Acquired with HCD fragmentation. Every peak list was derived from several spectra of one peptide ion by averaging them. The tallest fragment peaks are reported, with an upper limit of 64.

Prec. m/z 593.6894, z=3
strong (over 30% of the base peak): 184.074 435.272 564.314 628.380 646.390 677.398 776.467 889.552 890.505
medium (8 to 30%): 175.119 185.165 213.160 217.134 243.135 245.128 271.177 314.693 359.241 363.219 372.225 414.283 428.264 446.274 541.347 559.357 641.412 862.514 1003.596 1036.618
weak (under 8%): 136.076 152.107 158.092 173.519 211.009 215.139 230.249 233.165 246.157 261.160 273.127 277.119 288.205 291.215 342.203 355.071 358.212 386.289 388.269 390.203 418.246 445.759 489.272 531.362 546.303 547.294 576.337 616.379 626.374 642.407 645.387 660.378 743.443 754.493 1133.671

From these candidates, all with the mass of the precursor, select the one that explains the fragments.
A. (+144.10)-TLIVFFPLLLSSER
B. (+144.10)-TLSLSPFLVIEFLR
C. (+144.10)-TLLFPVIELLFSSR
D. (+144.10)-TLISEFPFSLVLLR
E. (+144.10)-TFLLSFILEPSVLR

Answer: B
Matched b and y fragment ions: 3 for A, 17 for B, 3 for C, 5 for D and 3 for E.

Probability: 99%
Assigned peaks:
175.12 y1
288.21 y2
435.27 y3
564.31 y4
677.40 y5
776.47 y6
889.55 y7
1036.62 y8
1133.67 y9
246.16 b1
359.24 b2
446.27 b3
559.36 b4
646.39 b5
743.44 b6
890.51 b7
1003.60 b8
158.09 y1-NH3
271.18 y2-NH3
418.25 y3-NH3
546.30 y4-H2O
547.29 y4-NH3
660.38 y5-NH3
428.26 b3-H2O
541.35 b4-H2O
628.38 b5-H2O
531.36 a4
862.51 a7
185.17 int. LV-CO
213.16 int. LV
215.14 int. IE-CO
217.13 int. PF-CO
233.17 int. FL-CO
243.14 int. IE
245.13 int. PF
261.16 int. FL
277.12 int. EF
342.20 int. VIE
358.21 int. PFL
390.20 int. IEF
489.27 int. VIEF